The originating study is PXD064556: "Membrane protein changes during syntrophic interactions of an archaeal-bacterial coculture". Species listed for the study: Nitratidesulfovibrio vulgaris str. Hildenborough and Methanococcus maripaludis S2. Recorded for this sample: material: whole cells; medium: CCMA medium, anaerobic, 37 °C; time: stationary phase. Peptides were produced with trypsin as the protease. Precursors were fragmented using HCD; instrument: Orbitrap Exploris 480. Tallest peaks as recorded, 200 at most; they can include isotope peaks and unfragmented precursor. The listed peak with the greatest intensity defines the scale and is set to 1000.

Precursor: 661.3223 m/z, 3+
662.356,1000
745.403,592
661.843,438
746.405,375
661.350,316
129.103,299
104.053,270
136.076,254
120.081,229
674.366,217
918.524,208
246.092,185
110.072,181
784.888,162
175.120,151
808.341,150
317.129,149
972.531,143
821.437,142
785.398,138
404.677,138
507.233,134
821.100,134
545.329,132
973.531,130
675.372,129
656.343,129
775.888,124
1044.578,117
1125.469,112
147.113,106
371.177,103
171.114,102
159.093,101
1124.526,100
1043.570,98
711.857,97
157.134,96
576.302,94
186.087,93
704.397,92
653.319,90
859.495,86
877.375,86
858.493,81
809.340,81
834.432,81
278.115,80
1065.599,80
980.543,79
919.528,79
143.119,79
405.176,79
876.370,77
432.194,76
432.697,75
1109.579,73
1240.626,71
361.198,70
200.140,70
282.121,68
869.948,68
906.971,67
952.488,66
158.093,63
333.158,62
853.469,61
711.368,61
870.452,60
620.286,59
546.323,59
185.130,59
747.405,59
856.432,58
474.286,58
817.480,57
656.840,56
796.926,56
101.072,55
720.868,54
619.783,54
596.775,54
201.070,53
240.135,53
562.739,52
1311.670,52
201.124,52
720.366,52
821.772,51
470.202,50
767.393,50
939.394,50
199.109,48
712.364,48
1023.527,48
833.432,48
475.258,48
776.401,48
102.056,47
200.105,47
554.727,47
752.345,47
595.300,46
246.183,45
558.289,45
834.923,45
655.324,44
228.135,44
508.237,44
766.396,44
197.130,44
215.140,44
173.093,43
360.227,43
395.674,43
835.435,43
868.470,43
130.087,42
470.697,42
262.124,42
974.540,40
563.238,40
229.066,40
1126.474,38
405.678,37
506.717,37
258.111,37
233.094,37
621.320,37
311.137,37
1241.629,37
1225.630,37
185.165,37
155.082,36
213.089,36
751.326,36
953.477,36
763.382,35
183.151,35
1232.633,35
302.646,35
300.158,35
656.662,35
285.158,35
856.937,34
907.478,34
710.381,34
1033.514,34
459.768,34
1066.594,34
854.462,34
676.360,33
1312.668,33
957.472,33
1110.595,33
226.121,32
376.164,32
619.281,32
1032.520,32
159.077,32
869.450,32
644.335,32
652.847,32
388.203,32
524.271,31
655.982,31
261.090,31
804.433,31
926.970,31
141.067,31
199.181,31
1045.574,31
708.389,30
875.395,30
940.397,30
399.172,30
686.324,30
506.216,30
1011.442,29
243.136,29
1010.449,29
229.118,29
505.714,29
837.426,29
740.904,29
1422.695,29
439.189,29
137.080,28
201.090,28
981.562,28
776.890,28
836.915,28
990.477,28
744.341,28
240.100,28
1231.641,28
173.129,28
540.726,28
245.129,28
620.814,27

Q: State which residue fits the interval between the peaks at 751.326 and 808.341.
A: That is a gap of 57.015, so it matches glycine (G) (residue mass 57.021).

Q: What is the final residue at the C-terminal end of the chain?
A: Arginine, symbol R.

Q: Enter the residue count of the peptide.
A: Length: 19 residues.

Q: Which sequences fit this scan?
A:
#1 SGHPGAPM(ox)GMANIAEALWR (prob. 0.98)

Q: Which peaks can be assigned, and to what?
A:
| m/z | ion |
|---|---|
| 102.056 | Imm-E |
| 104.053 | Imm-M |
| 110.072 | Imm-H |
| 158.093 | y1-NH3 |
| 159.093 | Imm-W |
| 175.120 | y1 |
| 226.121 | PGA internal |
| 282.121 | b3 |
| 302.646 | b7 2+ |
| 317.129 | MAN internal |
| 361.198 | y2 |
| 376.164 | b8 2+ |
| 395.674 | b9-H2O 2+ |
| 404.677 | b9 2+ |
| 405.176 | b9 2+ M+1 |
| 405.678 | b9 2+ M+2 |
| 470.202 | b10 2+ |
| 474.286 | y3 |
| 505.714 | b11 2+ |
| 506.216 | b11 2+ M+1 |
| 506.717 | b11 2+ M+2 |
| 507.233 | b6 |
| 508.237 | b6 M+1 |
| 545.329 | y4 |
| 562.739 | b12 2+ |
| 563.238 | b12 2+ M+1 |
| 619.281 | b13 2+ |
| 655.324 | prec-H2O 3+ |
| 674.366 | y5 |
| 675.372 | y5 M+1 |
| 745.403 | y6 |
| 746.405 | y6 M+1 |
| 747.405 | y6 M+2 |
| 751.326 | b8 |
| 808.341 | b9 |
| 809.340 | b9 M+1 |
| 858.493 | y7 |
| 859.495 | y7 M+1 |
| 939.394 | b10 |
| 940.397 | b10 M+1 |
| 972.531 | y8 |
| 973.531 | y8 M+1 |
| 974.540 | y8 M+2 |
| 1043.570 | y9 |
| 1044.578 | y9 M+1 |
| 1045.574 | y9 M+2 |
| 1231.641 | y11 |
Likely also present: EKFPLLYWAR (2+, m/z 661.87): y4 595.300, y5 708.389, y7 918.524, y8 1065.599